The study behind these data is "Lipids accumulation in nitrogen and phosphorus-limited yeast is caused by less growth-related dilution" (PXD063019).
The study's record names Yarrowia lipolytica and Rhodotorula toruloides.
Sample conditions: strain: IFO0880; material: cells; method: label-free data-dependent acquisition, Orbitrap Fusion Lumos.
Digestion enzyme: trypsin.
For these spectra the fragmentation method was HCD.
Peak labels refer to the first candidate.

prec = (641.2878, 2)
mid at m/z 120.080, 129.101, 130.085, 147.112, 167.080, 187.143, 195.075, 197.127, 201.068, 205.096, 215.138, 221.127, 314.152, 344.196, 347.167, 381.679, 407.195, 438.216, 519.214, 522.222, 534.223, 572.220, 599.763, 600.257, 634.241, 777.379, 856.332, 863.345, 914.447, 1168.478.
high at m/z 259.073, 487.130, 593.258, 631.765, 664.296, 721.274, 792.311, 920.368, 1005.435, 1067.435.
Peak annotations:
m/z 347.167: y3
m/z 519.214: y5
m/z 634.241: y6
m/z 721.274: y7
m/z 792.311: y8
m/z 863.345: y9
m/z 920.368: y10
m/z 1067.435: y11
m/z 534.223: y11 2+
m/z 1168.478: y12
m/z 215.138: b2
m/z 197.127: b2-H2O
m/z 344.196: b3-H2O
m/z 187.143: a2
m/z 205.096: int(FG)
m/z 120.080: immonium F
Ranked matches:
1. ITFGAASDGDGDR (99%)
PTMs: none; Chemical formula: C52H80N16O22; Monoisotopic mass: 1280.5633 Da; Error: -1.8 ppm; Matched intensity: 43%; Bonds covered: 9 of 12